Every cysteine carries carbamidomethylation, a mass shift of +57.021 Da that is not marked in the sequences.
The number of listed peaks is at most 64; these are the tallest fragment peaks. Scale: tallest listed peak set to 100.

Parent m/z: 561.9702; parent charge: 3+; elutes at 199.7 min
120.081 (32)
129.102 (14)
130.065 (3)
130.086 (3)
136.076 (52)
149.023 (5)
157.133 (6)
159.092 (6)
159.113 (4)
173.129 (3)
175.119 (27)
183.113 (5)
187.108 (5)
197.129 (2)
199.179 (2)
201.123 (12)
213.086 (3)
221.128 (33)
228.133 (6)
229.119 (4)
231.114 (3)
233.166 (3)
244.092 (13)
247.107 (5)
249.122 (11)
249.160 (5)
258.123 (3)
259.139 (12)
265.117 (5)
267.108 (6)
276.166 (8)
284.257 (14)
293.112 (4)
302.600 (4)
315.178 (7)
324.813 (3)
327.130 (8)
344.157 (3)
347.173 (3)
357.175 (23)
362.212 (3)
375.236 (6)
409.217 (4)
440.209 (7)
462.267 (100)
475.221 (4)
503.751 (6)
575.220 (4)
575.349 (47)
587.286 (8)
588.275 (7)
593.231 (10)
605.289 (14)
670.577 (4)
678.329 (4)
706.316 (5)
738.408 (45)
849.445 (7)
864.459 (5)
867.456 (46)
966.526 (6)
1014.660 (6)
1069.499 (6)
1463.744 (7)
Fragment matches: y1 = 175.119, y2 = 276.166, y3 = 375.236, y4 = 462.267, y5 = 575.349, y6 = 738.408, y7 = 867.456, y8 = 966.526, b2 = 249.122, b3 = 362.212, b5 = 605.289, y2-NH3 = 259.139, y7-H2O = 849.445, b2-H2O = 231.114, b5-H2O = 587.286, a2 = 221.128, int SV-CO = 159.113, int IS-CO = 173.129, int IS-H2O = 183.113, int SV = 187.108, int IS = 201.123, int LN = 228.133, int VE = 229.119, int NE = 244.092, int EY-CO = 265.117, int EY = 293.112, int LNE = 357.175, Imm-F = 120.081, Imm-Y = 136.076
Assignment: TFLNELVEYISVTR (confidence 0.99)
Modified residues: none
Calculated mass: 1682.8879 Da
Explained intensity: 74%
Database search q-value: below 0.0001
Protein match: Serine/threonine protein phosphatase 2A regulatory subunit (G4V7Y4)
Protein's organism: Schistosoma mansoni
Neutral mass: 1682.889 Da
Residues whose order the peaks leave open: T1-F2, N4-E5

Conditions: Biological source: Schistosoma mansoni. Recorded for this sample: material: male head; time: adult, 45 days after mouse infection; sex: male. Enzyme: trypsin.